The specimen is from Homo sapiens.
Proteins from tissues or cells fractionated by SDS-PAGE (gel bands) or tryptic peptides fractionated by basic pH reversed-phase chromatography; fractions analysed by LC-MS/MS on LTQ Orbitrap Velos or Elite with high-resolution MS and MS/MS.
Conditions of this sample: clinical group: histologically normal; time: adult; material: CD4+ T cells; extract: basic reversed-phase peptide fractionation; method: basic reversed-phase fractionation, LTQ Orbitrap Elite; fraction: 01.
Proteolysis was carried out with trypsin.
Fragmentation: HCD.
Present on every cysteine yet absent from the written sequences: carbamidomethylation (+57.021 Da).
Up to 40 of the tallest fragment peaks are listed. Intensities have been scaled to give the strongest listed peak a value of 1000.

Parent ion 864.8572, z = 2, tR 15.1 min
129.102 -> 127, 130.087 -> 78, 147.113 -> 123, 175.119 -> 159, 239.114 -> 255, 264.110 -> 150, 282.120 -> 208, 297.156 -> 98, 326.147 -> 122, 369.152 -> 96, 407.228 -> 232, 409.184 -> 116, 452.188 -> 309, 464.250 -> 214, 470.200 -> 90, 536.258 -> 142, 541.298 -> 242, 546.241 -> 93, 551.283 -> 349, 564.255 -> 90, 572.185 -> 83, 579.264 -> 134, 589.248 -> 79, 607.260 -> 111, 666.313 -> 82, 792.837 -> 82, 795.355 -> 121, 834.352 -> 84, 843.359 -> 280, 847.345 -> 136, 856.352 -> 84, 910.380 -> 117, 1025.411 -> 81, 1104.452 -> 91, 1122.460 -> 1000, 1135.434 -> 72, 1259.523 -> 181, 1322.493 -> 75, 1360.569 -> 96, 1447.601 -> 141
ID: [+43.0058]-THSTHPDDEDSGPYK
Probability: 0.99
PTMs: carbamylation on the N-terminus | Elemental formula: C71H101N21O30 | Matched intensity: 76% | Backbone bonds with an ion: 13 of 14 | Protein match: DNA-directed RNA polymerase II subunit RPB1 (POLR2A, P24928) | Position in protein: 605-619 | Residues the ladder does not order: P13-Y14
Assigned peaks: 129.102 -> y(1)-H2O; 130.087 -> y(1)-NH3; 147.113 -> y(1); 239.114 -> int(TH); 264.110 -> b(2)-H2O; 282.120 -> b(2); 326.147 -> int(HST); 369.152 -> b(3); 407.228 -> y(3); 452.188 -> b(4)-H2O; 464.250 -> y(4); 470.200 -> b(4); 551.283 -> y(5); 572.185 -> int(PDDED); 579.264 -> a(5); 589.248 -> b(5)-H2O; 607.260 -> b(5); 666.313 -> y(6); 792.837 -> y(14)²⁺; 795.355 -> y(7); 856.352 -> prec-NH3²⁺; 910.380 -> y(8); 1025.411 -> y(9); 1104.452 -> y(10)-H2O; 1122.460 -> y(10); 1259.523 -> y(11); 1322.493 -> b(12); 1360.569 -> y(12); 1447.601 -> y(13)